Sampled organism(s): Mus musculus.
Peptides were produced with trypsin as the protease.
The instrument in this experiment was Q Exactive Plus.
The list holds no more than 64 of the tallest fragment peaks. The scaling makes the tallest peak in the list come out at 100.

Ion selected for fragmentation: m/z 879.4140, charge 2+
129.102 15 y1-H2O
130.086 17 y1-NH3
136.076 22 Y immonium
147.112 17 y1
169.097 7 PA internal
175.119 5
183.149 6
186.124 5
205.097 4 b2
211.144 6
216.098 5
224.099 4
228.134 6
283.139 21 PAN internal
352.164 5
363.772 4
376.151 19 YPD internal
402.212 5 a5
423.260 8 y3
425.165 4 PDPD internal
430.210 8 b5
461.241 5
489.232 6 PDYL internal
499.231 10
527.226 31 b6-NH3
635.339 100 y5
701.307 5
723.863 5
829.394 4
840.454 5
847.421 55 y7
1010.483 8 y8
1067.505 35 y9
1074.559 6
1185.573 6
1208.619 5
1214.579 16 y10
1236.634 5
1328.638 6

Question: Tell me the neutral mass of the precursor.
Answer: It comes to 1756.813 Da, via (m/z − 1.00728) × 2.

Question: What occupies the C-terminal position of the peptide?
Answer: K, lysine.

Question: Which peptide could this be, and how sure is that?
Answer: FGGPANFGYPDPDYLK [very high, 99%]